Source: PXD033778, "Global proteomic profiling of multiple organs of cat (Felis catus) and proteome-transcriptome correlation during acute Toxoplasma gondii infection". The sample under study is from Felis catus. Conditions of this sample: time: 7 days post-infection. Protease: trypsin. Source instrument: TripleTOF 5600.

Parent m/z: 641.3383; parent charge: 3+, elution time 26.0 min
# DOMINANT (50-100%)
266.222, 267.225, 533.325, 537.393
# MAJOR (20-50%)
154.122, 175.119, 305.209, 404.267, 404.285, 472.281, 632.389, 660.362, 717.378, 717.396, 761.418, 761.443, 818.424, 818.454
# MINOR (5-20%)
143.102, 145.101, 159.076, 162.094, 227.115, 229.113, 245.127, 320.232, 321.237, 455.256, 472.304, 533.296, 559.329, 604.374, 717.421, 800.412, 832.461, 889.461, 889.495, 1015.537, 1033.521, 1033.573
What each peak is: 175.12 (y1), 472.28 (y4), 559.33 (y5), 660.36 (y6), 717.40 (y7), 818.42 (y8), 889.46 (y9), 1033.52 (y11), 404.29 (b1), 533.33 (b2), 632.39 (b3), 761.44 (b4), 832.46 (b5), 889.50 (b6), 245.13 (y2-NH3), 455.26 (y4-NH3), 800.41 (y8-H2O), 1015.54 (b8-H2O), 159.08 (SA internal), 305.21 (cleaved tag)
Rank 1: [iTRAQ8plex]-VEVEAGGSATGTSPLSR
How sure: very high
Formula: C73[13C]7H136N23[15N]O30
Theoretical neutral mass: 1921.0059 Da
Mass error: -6.7 ppm
Backbone bonds with an ion: 13 of 16
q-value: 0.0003
Taxon: Felis catus
Measured neutral mass: 1920.993 Da